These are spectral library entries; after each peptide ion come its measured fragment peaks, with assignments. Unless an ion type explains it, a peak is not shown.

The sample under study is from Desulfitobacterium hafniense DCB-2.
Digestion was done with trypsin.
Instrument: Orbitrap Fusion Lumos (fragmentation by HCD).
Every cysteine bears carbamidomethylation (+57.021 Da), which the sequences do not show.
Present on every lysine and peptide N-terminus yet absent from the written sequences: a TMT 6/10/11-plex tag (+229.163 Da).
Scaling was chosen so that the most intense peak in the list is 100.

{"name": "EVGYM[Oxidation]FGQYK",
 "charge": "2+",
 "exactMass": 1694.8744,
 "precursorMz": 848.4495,
 "productMz": [120.0813, 136.0763, 230.1713, 331.2198, 333.1573, 359.2149, 376.2780, 430.2890, 458.2840, 515.3059, 539.3425, 650.3751, 667.4016, 678.3701, 724.4233, 761.4078, 816.4501, 825.4050, 854.4658, 871.4926, 908.4769, 954.5303, 965.4987, 1093.5577, 1117.5925, 1174.6166, 1256.6246, 1273.6836],
 "h": [4, 9, 100, 47, 3, 85, 33, 34, 31, 49, 28, 87, 8, 40, 25, 26, 36, 4, 21, 24, 10, 23, 12, 17, 7, 22, 5, 13],
 "ann": ["immonium F", "immonium Y", "whole tag", "a1", "FGQ internal", "b1", "y1", "a2", "b2", "b3", "y2", "y3-NH3", "y3", "b4", "y4", "b5-CH4SO", "precursor-CH4SO 2+", "b5", "y5-NH3", "y5", "b6-CH4SO", "y6-CH4SO", "b7-CH4SO", "b8-CH4SO", "y7-CH4SO", "y8-CH4SO", "b9-CH4SO", "y9-CH4SO"]}
Confidence: 0.99

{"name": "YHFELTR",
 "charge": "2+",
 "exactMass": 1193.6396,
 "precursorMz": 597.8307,
 "productMz": [110.0720, 120.0815, 136.0766, 158.0934, 175.1200, 215.1402, 230.1716, 257.1413, 259.1417, 276.1685, 277.1199, 285.1364, 365.2412, 372.2266, 389.2531, 393.2362, 396.1691, 401.7167, 403.7081, 414.1797, 460.2500, 502.3008, 518.2957, 527.2648, 530.2960, 588.8253, 649.3695, 665.3654, 677.3650, 778.4125, 785.3979, 802.4244, 806.4077, 891.4957, 919.4919],
 "h": [73, 33, 5, 16, 54, 6, 100, 11, 13, 7, 13, 24, 20, 6, 25, 36, 14, 5, 36, 11, 7, 19, 9, 7, 80, 6, 11, 22, 22, 12, 8, 31, 44, 5, 13],
 "ann": ["immonium H", "immonium F", "immonium Y", "y1-NH3", "y1", "LT internal", "whole tag", "HF-CO internal", "y2-NH3", "y2", "FE internal", "HF internal", "a1", "y3-NH3", "y3", "b1", "HFE-H2O internal", "y6 2+", "b4 2+", "HFE internal", "b5 2+", "a2", "y4", "HFEL internal", "b2", "precursor-H2O 2+", "a3", "y5", "b3", "a4", "y6-NH3", "y6", "b4", "a5", "b5"]}
Confidence: 0.99

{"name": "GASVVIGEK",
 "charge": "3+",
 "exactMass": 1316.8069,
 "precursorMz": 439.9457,
 "productMz": [102.0555, 141.0666, 159.0773, 171.1136, 230.1714, 244.1589, 287.1933, 330.2359, 358.2310, 376.2781, 417.2684, 427.2529, 445.2636, 487.3109, 505.3216, 516.3376, 526.3218, 544.3326, 562.3431, 615.4064, 643.4014, 675.4277],
 "h": [2, 3, 3, 2, 34, 2, 3, 5, 13, 49, 12, 9, 75, 6, 33, 45, 11, 100, 80, 11, 42, 17],
 "ann": ["immonium E", "AS-H2O internal", "AS internal", "IG internal", "whole tag", "y2-H2O 2+", "b1", "a2", "b2", "y1", "a3", "b3-H2O", "b3", "y2-H2O", "y2", "a4", "b4-H2O", "b4", "y3", "a5", "b5", "y4"]}
Confidence: 0.99

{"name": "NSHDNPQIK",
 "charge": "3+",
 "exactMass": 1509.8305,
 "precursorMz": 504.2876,
 "productMz": [110.0724, 198.1259, 226.1212, 230.1729, 253.0960, 275.6539, 284.6592, 316.2222, 333.1681, 339.2068, 342.1735, 344.2175, 349.2304, 357.7438, 376.2806, 390.1902, 390.6826, 399.1958, 403.2556, 413.2400, 431.2509, 447.7229, 489.3661, 540.3163, 568.3116, 599.4155, 600.3996, 617.4262, 683.3398, 714.4799, 769.3885, 779.3726, 780.3583, 797.3834],
 "h": [29, 10, 33, 38, 3, 4, 35, 5, 3, 3, 99, 23, 16, 18, 100, 5, 39, 56, 16, 6, 45, 15, 90, 10, 13, 3, 28, 25, 28, 30, 5, 2, 7, 21],
 "ann": ["immonium H", "PQ-CO internal", "PQ internal", "whole tag", "HD internal", "b3-H2O 2+", "b3 2+", "a1", "b4-H2O 2+", "PQI internal", "b4 2+", "b1", "y4-NH3 2+", "y4 2+", "y1", "b5-H2O 2+", "b5-NH3 2+", "b5 2+", "a2", "b2-H2O", "b2", "b6 2+", "y2", "a3", "b3", "y3-H2O", "y3-NH3", "y3", "b4", "y4", "a5", "b5-H2O", "b5-NH3", "b5"]}
Confidence: 0.99